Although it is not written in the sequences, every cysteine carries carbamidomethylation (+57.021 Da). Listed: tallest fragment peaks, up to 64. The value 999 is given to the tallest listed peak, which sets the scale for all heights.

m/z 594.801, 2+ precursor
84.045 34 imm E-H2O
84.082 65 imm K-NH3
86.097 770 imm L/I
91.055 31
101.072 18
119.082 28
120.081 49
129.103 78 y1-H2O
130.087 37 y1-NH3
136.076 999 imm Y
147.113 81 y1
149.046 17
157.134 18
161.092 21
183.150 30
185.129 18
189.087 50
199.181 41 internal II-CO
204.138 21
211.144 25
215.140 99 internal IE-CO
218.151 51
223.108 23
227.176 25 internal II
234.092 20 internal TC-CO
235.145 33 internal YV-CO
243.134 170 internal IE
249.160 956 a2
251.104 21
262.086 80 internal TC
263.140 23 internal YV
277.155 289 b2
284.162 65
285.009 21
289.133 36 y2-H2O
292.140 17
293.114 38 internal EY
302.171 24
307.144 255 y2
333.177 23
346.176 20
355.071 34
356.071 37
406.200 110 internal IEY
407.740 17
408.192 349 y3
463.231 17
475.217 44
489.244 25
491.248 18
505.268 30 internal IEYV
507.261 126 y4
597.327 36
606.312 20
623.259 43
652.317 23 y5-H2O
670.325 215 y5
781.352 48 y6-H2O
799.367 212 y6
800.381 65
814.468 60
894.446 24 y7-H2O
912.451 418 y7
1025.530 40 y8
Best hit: YIIEYVTCK
Confidence: almost certain
Could also be: none close
Modified residues: only the fixed ones
Theoretical neutral mass: 1187.5896 Da
Intensity explained: 85%
Cleavages seen: 8 of 8
Observed mass: 1187.587 Da

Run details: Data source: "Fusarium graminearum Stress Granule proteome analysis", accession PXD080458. Biological source: Fusarium graminearum. Experimental condition: extract: stress granule-enriched fraction. Digest: trypsin. Which instrument? Q Exactive.